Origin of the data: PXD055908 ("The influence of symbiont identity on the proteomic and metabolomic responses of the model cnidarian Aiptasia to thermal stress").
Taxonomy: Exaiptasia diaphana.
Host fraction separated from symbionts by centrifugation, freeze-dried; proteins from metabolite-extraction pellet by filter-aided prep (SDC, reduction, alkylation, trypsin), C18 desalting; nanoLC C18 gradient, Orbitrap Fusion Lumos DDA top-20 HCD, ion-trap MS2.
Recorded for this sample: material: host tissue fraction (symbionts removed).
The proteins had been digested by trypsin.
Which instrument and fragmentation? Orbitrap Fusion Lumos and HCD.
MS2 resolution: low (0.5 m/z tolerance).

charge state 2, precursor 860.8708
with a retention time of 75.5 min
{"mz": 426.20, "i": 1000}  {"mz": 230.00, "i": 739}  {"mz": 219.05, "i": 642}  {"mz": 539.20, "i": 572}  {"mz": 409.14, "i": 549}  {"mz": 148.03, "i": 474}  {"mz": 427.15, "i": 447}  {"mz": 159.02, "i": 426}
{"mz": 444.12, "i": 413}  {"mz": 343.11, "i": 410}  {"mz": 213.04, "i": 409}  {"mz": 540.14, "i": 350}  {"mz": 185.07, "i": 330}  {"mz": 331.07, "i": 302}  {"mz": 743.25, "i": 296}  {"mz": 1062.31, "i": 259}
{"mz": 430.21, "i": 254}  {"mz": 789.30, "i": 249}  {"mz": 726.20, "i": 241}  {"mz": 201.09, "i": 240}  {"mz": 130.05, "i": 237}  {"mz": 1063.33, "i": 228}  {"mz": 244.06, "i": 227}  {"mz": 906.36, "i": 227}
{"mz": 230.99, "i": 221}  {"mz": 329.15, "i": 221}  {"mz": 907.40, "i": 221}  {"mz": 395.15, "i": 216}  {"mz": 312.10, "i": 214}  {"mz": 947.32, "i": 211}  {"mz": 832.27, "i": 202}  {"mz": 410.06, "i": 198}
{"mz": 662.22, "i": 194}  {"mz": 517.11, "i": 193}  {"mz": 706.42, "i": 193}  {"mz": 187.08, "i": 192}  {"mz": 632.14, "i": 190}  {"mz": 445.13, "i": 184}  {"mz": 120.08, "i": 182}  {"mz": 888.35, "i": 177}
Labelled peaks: y1+ +E (148.03), y2+ +A (219.05), b2+ +DN (230.00), b3+ +L (343.11), b4+ +T (444.12), b6+ +LW (743.25), y1-H2O+ (130.05), y2-H2O+ (201.09), y3-H2O+ (329.15), b2-NH3+ (213.04), b4-H2O+ (426.20), b5-H2O+ (539.20), b6-NH3+ (726.20), imm W (159.02)
Interpretation: DNLTLWNSEADDQAE (confidence 90%)
Modifications: none
Monoisotopic mass: 1719.7224 Da
Matched intensity: 50%
Bonds covered: 6 of 14
Order not fixed by the main ion series: D1-N2, L5-W6, N7-Q13